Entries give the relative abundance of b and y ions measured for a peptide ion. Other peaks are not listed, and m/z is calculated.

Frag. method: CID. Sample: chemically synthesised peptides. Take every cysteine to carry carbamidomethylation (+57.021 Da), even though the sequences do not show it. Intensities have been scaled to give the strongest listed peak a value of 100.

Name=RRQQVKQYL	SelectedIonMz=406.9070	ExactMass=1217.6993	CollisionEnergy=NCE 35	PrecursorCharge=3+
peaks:
906.504 ... 1 <y7> / 796.490 ... 1 <b6> / 778.446 ... 1 <y6> / 668.395 ... 1 <b5> /
650.387 ... 1 <y5> / 569.327 ... 1 <b4> / 551.319 ... 1 <y4> / 544.310 ... 100 <b8 2+> /
531.806 ... 2 <y8 2+> / 462.778 ... 55 <b7 2+> / 453.756 ... 51 <y7 2+> / 441.268 ... 5 <b3> /
423.224 ... 1 <y3> / 398.749 ... 50 <b6 2+> / 389.727 ... 3 <y6 2+> / 334.701 ... 8 <b5 2+> /
325.697 ... 1 <y5 2+> / 313.210 ... 2 <b2> / 295.165 ... 23 <y2> / 285.167 ... 2 <b4 2+> /
221.138 ... 1 <b3 2+> / 157.108 ... 1 <b2 2+> / 132.102 ... 9 <y1>
END

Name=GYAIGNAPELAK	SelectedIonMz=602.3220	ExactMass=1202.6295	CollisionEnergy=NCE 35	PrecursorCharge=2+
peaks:
1057.531 ... 6 <b11> / 986.494 ... 5 <b10> / 983.552 ... 6 <y10> / 912.515 ... 24 <y9> /
873.410 ... 3 <b9> / 799.431 ... 100 <y8> / 744.367 ... 1 <b8> / 742.409 ... 22 <y7> /
647.315 ... 9 <b7> / 628.366 ... 19 <y6> / 576.278 ... 7 <b6> / 557.329 ... 34 <y5> /
492.280 ... 26 <y10 2+> / 462.235 ... 8 <b5> / 460.277 ... 1 <y4> / 456.761 ... 7 <y9 2+> /
405.213 ... 21 <b4> / 400.219 ... 1 <y8 2+> / 371.708 ... 1 <y7 2+> / 331.234 ... 2 <y3> /
292.129 ... 36 <b3> / 221.092 ... 10 <b2> / 218.150 ... 3 <y2>
END

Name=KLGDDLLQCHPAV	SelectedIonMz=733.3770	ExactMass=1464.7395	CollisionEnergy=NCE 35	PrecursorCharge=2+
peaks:
1348.668 ... 1 <b12> / 1337.652 ... 15 <y12> / 1277.631 ... 1 <b11> / 1224.568 ... 28 <y11> /
1180.578 ... 100 <b10> / 1167.546 ... 4 <y10> / 1052.519 ... 32 <y9> / 1043.519 ... 17 <b9> /
937.492 ... 31 <y8> / 883.488 ... 17 <b8> / 824.408 ... 23 <y7> / 755.430 ... 18 <b7> /
711.324 ... 31 <y6> / 674.838 ... 100 <b12 2+> / 669.330 ... 25 <y12 2+> / 642.346 ... 12 <b6> /
639.319 ... 17 <b11 2+> / 612.788 ... 3 <y11 2+> / 590.793 ... 15 <b10 2+> / 584.277 ... 7 <y10 2+> /
583.266 ... 19 <y5> / 529.262 ... 21 <b5> / 522.263 ... 2 <b9 2+> / 469.250 ... 3 <y8 2+> /
442.248 ... 1 <b8 2+> / 423.235 ... 6 <y4> / 414.235 ... 16 <b4> / 412.708 ... 1 <y7 2+> /
378.219 ... 1 <b7 2+> / 356.166 ... 1 <y6 2+> / 299.208 ... 3 <b3> / 286.176 ... 36 <y3> /
242.186 ... 3 <b2>
END

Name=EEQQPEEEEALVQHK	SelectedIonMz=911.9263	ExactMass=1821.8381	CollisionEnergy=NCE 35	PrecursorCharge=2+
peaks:
1693.803 ... 1 <y14> / 1676.740 ... 1 <b14> / 1564.760 ... 1 <y13> / 1539.681 ... 2 <b13> /
1436.702 ... 3 <y12> / 1411.622 ... 9 <b12> / 1312.554 ... 5 <b11> / 1308.643 ... 100 <y11> /
1211.590 ... 3 <y10> / 1199.470 ... 3 <b10> / 1128.433 ... 3 <b9> / 1082.548 ... 7 <y9> /
999.390 ... 4 <b8> / 953.505 ... 13 <y8> / 870.348 ... 5 <b7> / 847.405 ... 13 <y14 2+> /
838.874 ... 10 <b14 2+> / 824.462 ... 11 <y7> / 741.305 ... 4 <b6> / 718.854 ... 5 <y12 2+> /
695.420 ... 25 <y6> / 654.825 ... 9 <y11 2+> / 624.383 ... 12 <y5> / 612.262 ... 1 <b5> /
606.299 ... 2 <y10 2+> / 541.777 ... 1 <y9 2+> / 515.210 ... 7 <b4> / 511.299 ... 11 <y4> /
477.256 ... 2 <y8 2+> / 412.230 ... 8 <y3> / 387.151 ... 5 <b3> / 284.172 ... 2 <y2> /
259.092 ... 2 <b2>
END